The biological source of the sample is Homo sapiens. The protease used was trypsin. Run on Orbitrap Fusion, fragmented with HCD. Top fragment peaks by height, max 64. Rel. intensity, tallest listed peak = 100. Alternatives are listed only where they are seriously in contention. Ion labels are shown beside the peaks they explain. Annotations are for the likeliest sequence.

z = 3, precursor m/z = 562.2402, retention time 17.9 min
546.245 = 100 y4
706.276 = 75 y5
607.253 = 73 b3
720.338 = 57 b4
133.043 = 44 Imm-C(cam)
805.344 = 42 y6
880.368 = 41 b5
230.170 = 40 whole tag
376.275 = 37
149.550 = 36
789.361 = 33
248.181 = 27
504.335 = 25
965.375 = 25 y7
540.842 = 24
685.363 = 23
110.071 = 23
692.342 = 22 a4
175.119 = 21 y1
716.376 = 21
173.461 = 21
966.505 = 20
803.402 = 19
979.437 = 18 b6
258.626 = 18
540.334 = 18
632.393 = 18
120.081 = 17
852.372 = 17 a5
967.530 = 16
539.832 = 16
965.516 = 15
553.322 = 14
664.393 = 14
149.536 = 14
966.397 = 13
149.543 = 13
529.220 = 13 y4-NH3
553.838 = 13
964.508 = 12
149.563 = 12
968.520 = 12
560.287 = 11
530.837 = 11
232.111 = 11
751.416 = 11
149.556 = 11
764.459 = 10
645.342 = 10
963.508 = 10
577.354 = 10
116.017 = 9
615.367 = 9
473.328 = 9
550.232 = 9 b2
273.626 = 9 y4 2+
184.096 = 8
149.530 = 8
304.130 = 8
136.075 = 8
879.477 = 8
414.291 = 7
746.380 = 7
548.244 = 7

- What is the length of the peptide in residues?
  Length: 11 residues.

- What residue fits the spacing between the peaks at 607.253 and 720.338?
  The gap amounts to 113.085; the matching residue is leucine or isoleucine (L/I) at residue mass 113.084.

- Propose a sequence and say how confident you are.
  [+229.1629]-C[+57.0215]C[+57.0215]GLC[+57.0215]VC[+57.0215]PC[+57.0215]NR
Estimated probability: 0.99

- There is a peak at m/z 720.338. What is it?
  The ion b4 accounts for m/z 720.338: the first 4 residues (CCGL), charge 1+.